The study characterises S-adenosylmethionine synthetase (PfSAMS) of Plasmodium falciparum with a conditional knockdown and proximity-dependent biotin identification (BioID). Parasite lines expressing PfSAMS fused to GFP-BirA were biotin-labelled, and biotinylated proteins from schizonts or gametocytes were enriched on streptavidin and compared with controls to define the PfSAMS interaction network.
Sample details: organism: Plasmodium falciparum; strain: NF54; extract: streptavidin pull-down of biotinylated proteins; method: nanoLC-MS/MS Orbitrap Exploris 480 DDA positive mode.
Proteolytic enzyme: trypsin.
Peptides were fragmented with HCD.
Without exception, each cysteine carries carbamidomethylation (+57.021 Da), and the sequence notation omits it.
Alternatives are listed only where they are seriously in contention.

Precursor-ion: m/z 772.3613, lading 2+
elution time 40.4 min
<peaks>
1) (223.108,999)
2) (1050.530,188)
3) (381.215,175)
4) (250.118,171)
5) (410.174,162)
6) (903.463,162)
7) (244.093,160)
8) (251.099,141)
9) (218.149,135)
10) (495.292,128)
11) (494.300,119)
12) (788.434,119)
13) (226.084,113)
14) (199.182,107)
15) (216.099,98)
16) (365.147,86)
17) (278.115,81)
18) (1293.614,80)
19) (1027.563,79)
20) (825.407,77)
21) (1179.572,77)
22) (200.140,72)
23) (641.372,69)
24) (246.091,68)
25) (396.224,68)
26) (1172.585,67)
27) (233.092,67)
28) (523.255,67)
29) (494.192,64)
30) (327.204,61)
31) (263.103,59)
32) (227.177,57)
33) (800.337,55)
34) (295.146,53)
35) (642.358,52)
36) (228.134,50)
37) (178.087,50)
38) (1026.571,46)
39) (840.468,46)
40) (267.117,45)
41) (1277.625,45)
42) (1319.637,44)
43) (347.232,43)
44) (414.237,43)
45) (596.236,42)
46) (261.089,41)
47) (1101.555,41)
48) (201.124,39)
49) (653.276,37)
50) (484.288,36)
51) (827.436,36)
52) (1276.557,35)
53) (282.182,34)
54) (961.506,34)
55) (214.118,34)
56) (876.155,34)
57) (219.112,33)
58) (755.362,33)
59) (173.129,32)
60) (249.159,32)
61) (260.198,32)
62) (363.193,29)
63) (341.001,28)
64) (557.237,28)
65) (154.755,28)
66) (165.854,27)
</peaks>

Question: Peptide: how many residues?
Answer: Number of residues: 12.

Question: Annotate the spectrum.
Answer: y2 +AK = 218.149, y3 +Y = 381.215, y4 +L = 494.300, y5 +F = 641.372, y6 +F = 788.434, y7 +D = 903.463, y8 +F = 1050.530, y9 +E = 1179.572, y10 +N = 1293.614, b2 +SY = 251.099, b3 +N = 365.147, b4 +E = 494.192, y2-H2O = 200.140, y2-NH3 = 201.124, b2-H2O = 233.092, a2 = 223.108, int(NE-CO) = 216.099, int(NE-H2O) = 226.084, int(NE) = 244.093, int(YN-CO) = 250.118, int(FD) = 263.103, int(YN) = 278.115, int(FF) = 295.146, int(FDF) = 410.174, int(DFFL) = 523.255, int(FDFF) = 557.237

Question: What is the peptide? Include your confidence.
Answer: SYNEFDFFLYAK
Match confidence: confident, 99%
Runners-up: -

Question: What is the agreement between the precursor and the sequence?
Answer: That is an error of +3.2 ppm, since the calculated m/z is 772.3588.